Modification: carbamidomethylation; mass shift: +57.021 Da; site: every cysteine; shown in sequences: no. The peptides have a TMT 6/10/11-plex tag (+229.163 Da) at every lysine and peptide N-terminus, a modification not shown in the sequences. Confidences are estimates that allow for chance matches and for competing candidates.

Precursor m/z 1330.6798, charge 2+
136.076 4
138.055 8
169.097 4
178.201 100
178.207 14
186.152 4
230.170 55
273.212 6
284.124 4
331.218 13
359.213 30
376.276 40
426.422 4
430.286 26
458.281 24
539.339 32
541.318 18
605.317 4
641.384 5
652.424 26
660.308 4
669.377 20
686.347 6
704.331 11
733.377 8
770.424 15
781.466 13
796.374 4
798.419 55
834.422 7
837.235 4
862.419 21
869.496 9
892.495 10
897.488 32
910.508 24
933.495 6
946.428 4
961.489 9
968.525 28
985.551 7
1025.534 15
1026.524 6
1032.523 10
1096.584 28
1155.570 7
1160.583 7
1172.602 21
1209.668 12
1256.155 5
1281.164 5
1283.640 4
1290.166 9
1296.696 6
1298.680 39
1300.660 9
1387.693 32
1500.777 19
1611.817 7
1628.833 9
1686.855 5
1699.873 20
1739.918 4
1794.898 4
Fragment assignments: 376.28 is y1+, 539.34 is y2+, 652.42 is y3+, 781.47 is y4+, 910.51 is y5+, 1025.53 is y6+, 1172.60 is y7+, 1300.66 is y8+, 1387.69 is y9+, 1500.78 is y10+, 1628.83 is y11+, 1699.87 is y12+, 359.21 is b1+, 458.28 is b2+, 605.32 is b3+, 733.38 is b4+, 862.42 is b5+, 961.49 is b6+, 1032.52 is b7+, 1160.58 is b8+, 892.50 is y5-H2O+, 1155.57 is y7-NH3+, 1283.64 is y8-NH3+, 1611.82 is y11-NH3+, 541.32 is b3-CH4SO+, 669.38 is b4-CH4SO+, 798.42 is b5-CH4SO+, 897.49 is b6-CH4SO+, 968.53 is b7-CH4SO+, 1096.58 is b8-CH4SO+, 1209.67 is b9-CH4SO+, 1296.70 is b10-CH4SO+, 1686.86 is b13-CH4SO+, 331.22 is a1+, 430.29 is a2+, 834.42 is a5+, 933.50 is a6+, 1298.68 is parent-CH4SO++, 136.08 is imm(Y), 230.17 is intact tag
Sequence: EVM[+15.9949]QEVAQLSQFDEELYK
Confidence in the match: 99%
Modifications: oxidation on M3 | Mass error: -0.2 ppm | Backbone bonds with an ion: 17 of 17 | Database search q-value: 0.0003 | Protein: Serine--tRNA ligase, cytoplasmic (Sars1, P26638) | Location: 232-249 | Species: Mus musculus | Measured neutral mass: 2659.345 Da | Order taken from the database: none

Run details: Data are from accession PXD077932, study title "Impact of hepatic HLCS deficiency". Organism: Mus musculus. Experimental condition: run type: fraction series; material: liver; genotype: Hlcs floxed; time: 24 h fasted; tmt mix: eGFP-injected control and iCre-injected Hlcs liver knockout; fraction: 17. Proteins were cut into peptides with trypsin. Measured on Orbitrap Fusion Lumos (HCD).